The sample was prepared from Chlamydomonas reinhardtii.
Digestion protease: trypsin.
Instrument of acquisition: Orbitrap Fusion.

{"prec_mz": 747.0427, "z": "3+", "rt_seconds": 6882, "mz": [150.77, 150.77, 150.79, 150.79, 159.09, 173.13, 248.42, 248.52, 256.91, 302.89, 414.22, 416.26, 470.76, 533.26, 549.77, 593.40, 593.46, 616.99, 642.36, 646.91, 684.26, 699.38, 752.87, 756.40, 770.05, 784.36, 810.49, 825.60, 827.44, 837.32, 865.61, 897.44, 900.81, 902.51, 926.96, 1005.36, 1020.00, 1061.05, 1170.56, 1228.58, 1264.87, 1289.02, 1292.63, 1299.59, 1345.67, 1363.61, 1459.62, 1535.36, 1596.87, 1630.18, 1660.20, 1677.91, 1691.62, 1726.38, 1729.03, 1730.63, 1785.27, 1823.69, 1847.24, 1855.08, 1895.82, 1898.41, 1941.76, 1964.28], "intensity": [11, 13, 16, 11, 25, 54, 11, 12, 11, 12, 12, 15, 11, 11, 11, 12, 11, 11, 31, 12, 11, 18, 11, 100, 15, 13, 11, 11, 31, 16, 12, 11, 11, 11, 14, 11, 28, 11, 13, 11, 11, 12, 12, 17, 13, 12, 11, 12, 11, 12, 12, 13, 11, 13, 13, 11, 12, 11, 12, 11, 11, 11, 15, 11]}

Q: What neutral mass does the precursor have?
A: 2238.106 Da, calculated as (m/z − 1.00728) × 3.

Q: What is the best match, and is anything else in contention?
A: {"SLWEAAVHFEELAGGPEAVAR": "99%"}

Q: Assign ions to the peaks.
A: 159.09 = immonium W; 173.13 = a2; 414.22 = y9++; 416.26 = y4; 470.76 = y10++; 642.36 = y6; 699.38 = y7; 756.40 = y8; 827.44 = y9; 926.96 = y18++; 1020.00 = y19++; 1170.56 = b10; 1299.59 = b11; 1345.67 = y13

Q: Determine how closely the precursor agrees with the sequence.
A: Theory gives m/z 747.0429; the error is then -0.3 ppm.

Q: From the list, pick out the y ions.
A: y4, y6, y7, y8, y9, y10, y13, y18 and y19.